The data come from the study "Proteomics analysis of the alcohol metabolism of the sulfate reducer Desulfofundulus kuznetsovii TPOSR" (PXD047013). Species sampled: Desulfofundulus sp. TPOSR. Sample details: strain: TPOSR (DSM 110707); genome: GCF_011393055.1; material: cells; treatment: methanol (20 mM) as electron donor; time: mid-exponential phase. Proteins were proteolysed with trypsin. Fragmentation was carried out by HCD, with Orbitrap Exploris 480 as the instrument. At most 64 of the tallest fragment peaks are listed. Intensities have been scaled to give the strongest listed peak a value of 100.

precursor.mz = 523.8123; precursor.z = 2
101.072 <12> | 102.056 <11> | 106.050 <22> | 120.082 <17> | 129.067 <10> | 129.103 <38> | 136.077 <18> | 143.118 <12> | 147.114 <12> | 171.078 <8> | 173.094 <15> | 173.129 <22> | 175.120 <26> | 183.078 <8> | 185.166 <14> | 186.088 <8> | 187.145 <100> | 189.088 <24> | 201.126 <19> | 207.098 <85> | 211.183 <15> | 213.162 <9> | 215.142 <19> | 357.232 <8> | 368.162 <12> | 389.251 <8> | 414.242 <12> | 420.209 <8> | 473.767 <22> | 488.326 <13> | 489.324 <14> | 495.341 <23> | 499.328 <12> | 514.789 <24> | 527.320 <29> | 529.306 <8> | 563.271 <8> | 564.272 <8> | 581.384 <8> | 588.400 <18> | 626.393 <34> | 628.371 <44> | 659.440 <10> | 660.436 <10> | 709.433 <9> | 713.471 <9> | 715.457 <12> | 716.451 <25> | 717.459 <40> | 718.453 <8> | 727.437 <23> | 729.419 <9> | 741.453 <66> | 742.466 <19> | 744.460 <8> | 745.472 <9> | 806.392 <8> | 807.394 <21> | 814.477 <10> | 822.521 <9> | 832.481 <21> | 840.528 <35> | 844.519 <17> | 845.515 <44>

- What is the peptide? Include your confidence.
  TIGKEVIVTS
Probability: 99%
Also possible: -

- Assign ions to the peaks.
  187.145 = a2 | 207.098 = y2 | 741.453 = b7 | 628.371 = b6 | 840.528 = b8 | 189.088 = y2-H2O | 106.050 = y1 | 832.481 = y8 | 215.142 = b2 | 102.056 = E immonium | 814.477 = y8-H2O | 822.521 = b8-H2O | 529.306 = b5